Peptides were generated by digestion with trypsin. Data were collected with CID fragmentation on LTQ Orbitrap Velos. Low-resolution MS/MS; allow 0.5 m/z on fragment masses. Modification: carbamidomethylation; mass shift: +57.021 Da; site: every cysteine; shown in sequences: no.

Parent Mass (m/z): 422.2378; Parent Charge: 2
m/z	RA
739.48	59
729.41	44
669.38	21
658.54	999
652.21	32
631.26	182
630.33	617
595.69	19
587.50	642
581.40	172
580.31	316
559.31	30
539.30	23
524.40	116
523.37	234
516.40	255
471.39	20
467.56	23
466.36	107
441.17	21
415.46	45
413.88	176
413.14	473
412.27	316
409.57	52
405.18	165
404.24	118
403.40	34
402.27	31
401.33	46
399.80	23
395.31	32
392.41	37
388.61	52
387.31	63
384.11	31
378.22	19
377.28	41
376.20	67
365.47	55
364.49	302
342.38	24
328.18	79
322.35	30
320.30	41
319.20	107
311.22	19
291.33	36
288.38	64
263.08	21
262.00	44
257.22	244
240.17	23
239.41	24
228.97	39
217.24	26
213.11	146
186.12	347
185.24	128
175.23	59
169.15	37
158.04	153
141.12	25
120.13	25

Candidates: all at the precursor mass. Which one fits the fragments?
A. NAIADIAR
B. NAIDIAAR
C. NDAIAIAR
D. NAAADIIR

Pick D, NAAADIIR. For the b and y ions, the match counts are 6 for A, 7 for B, 5 for C and 12 for D.

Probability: 99%
Identified fragments: 158.04 a2 or y1-NH3, 169.15 b2-NH3, 175.23 y1, 186.12 b2, 257.22 b3, 288.38 y2, 311.22 b4-NH3, 328.18 b4, 401.33 y3, 413.14 parent-H2O²⁺, 516.40 y4, 539.30 b6-NH3, 587.50 y5, 658.54 y6, 669.38 b7, 729.41 y7